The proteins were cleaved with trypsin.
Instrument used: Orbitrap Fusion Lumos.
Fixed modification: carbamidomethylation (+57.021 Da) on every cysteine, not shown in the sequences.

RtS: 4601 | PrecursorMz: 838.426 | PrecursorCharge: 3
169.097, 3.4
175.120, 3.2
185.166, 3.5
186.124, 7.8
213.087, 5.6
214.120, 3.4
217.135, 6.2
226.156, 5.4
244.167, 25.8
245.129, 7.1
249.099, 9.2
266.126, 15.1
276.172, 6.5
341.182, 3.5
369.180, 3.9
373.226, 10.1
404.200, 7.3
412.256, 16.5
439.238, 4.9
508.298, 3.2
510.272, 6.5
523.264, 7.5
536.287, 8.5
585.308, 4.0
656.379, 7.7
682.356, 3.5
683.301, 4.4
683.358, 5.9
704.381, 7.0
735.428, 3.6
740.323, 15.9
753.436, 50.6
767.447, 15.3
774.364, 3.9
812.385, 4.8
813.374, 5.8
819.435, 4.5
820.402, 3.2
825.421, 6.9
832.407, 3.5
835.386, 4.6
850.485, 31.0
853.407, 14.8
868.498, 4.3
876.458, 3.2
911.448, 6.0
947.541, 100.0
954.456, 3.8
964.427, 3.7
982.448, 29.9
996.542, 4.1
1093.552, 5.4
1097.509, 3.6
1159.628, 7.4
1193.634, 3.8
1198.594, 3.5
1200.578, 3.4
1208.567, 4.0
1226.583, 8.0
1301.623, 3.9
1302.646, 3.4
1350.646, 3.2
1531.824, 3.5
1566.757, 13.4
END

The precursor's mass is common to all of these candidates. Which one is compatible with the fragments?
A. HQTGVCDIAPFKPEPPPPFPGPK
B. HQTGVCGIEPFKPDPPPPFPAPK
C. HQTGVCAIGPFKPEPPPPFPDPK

Option B. Match counts for b and y ions: 8 for A, 17 for B and 4 for C.

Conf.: 0.99
Peak identities: int. PA at 169.10; int. PD at 213.09; int. PF-CO at 217.14; y2-H2O at 226.16; y2 at 244.17; int. PF at 245.13; b2-NH3 at 249.10; b2 at 266.13; int. FK at 276.17; int. KPD at 341.18; int. PFK at 373.23; y4 at 412.26; int. PPPF at 439.24; int. PPFPA at 510.27; b5 at 523.26; int. PPPPF at 536.29; int. PFKPD at 585.31; y6 at 656.38; int. PFKPDP at 682.36; b6 at 683.30; b7 at 740.32; y7 at 753.44; b15++ at 832.41; b8-H2O at 835.39; y8 at 850.49; b8 at 853.41; y9 at 947.54; a9 at 954.46; b9-H2O at 964.43; b9 at 982.45; y11 at 1159.63; b11-H2O at 1208.57; b11 at 1226.58; y14 at 1531.82; b14 at 1566.76